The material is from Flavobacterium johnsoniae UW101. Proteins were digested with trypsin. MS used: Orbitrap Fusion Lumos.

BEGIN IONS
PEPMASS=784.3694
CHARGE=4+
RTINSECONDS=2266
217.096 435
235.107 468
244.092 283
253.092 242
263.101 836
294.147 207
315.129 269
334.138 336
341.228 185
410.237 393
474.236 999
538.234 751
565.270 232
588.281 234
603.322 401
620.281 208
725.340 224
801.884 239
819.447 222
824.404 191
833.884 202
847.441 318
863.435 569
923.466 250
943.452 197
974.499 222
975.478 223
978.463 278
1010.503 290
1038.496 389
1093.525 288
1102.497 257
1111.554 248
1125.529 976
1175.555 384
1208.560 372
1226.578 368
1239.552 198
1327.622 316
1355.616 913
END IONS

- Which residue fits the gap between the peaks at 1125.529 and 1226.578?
  The gap comes to 101.049. The residue that fits is threonine (T), residue mass 101.048.

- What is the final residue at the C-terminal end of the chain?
  Lysine, K.

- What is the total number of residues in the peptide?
  The peptide is 26 residues long.

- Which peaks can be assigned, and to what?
  294.147 → y2
538.234 → y4
1102.497 → y9
1239.552 → y10
620.281 → y10^2
833.884 → y14^2
263.101 → b2
334.138 → b3
603.322 → b5
847.441 → b7
1010.503 → b8
1125.529 → b9
1226.578 → b10
1355.616 → b11
474.236 → y4-CH4SO
725.340 → y6-CH4SO
824.404 → y7-CH4SO
923.466 → y8-CH4SO
1038.496 → y9-CH4SO
1175.555 → y10-CH4SO
588.281 → y10-CH4SO^2
801.884 → y14-CH4SO^2
1208.560 → b10-H2O
235.107 → a2
819.447 → a7
1327.622 → a11
244.092 → int NE
253.092 → int HD
315.129 → int NEA
341.228 → int AIR

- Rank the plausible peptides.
  FDAIRPFYDTEINEALHDVVNHPM(ox)M(ox)K
ID confidence: 0.99
Alternative assignments: -

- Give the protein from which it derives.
  Phospholipid/glycerol acyltransferase (Fjoh_1279, A5FKF1), residues 4 to 29.

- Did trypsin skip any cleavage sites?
  Zero missed sites.

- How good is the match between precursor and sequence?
  theoretical_mz=784.3732; error=-4.9 ppm.

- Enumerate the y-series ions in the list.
  y2, y4, y9, y10 and y14.